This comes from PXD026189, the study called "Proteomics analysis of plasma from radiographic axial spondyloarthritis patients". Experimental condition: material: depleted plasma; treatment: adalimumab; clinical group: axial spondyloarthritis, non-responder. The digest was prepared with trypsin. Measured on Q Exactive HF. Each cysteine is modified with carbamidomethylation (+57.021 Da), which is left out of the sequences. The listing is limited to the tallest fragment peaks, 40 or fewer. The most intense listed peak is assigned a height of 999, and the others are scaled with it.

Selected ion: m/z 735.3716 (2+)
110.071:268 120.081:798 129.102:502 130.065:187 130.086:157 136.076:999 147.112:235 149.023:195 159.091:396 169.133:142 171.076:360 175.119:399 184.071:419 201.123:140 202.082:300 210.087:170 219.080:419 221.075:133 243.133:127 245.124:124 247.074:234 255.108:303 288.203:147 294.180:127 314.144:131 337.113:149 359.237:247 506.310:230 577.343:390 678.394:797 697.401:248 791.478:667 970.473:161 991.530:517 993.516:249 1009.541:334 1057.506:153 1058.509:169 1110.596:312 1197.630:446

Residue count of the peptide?
14 residues.

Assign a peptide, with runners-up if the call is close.
GGSASTW[+31.9898]LTAFALR
Certainty: 0.90
Lower-ranked matches: -

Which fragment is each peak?
120.081  Imm-F
159.091  Imm-W
175.119  y1
184.071  b3-H2O
202.082  b3
255.108  b4-H2O
288.203  y2
359.237  y3
506.310  y4
577.343  y5
678.394  y6
791.478  y7
991.530  y8-H2O
1009.541  y8
1110.596  y9
1197.630  y10

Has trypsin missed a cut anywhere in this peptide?
None.

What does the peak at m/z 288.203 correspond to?
The ion y2 gives the peak at m/z 288.203; it corresponds to the last 2 residues (LR), charge 1+.

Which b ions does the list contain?
b3.